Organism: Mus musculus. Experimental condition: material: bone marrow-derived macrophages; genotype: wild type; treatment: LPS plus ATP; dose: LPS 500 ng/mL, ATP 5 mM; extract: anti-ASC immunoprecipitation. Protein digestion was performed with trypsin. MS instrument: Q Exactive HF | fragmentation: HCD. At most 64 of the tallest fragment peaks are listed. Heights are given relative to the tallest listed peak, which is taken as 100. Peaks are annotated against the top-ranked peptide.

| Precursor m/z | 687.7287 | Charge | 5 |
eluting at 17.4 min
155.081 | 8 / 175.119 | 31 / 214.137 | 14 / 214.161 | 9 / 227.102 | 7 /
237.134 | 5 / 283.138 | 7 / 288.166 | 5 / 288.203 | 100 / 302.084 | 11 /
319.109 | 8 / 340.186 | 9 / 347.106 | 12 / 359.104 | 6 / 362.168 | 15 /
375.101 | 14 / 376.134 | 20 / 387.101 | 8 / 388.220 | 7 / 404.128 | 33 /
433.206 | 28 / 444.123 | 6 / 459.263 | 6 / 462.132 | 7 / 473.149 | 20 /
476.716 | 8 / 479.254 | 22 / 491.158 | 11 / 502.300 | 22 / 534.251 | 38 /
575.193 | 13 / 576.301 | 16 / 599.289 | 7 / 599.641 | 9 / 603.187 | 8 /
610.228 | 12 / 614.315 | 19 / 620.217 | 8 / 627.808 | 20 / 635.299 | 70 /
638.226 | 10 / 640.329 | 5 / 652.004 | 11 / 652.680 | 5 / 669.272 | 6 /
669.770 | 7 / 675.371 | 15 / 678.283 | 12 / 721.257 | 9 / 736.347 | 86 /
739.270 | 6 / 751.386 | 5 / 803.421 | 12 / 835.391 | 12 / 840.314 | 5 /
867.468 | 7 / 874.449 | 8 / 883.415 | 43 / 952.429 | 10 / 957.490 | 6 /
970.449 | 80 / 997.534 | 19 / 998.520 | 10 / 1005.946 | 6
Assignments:
  175.119 y1
  237.134 b2
  288.203 y2
  479.254 b4
  599.289 y11^2
  627.808 y12^2
  835.391 b14^2
  867.468 y7
  883.415 y17^2
  1005.946 b17^2
Plausible peptides: {"VHLEESNLSYREPDPEDAVGGSGEAEEHLIR": "90%"}
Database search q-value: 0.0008
Precursor neutral mass: 3433.607 Da
Residues whose order the peaks leave open: V1-H2, L3-E4, E5-D14, P15-D17, A18-V19, G21-E24, A25-L29